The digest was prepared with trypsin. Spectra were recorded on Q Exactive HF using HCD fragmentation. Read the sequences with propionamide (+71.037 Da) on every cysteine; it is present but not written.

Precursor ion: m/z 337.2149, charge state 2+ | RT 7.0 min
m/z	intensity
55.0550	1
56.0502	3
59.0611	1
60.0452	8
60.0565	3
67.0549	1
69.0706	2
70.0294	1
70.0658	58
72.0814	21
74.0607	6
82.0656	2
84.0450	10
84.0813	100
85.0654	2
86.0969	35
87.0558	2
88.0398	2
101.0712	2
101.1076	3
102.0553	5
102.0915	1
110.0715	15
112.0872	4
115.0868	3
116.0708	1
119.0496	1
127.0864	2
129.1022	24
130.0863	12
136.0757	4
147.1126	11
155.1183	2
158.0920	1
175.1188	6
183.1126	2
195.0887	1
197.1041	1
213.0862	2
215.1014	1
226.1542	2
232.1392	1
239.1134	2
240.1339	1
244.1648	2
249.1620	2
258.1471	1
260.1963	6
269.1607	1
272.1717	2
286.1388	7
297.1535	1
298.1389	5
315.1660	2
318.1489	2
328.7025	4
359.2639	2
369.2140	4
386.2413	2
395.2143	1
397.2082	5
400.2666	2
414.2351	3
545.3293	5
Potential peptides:
#1 VSGAVIK | about even, 55%
#2 VAGSVLK | less likely, 35%
More than one peptide fits the precursor and some of the fragments.
Fragment ions for the leading candidate: 60.0452 = immonium S | 72.0814 = immonium V | 84.0813 = immonium K-NH3 | 86.0969 = immonium L/I | 101.1076 = immonium K | 129.1022 = y1-H2O | 130.0863 = y1-NH3 | 147.1126 = y1 | 244.1648 = y5^2 | 260.1963 = y2 | 297.1535 = b4-H2O | 315.1660 = b4 | 328.7025 = prec-NH3^2 | 359.2639 = y3 | 386.2413 = a5 | 414.2351 = b5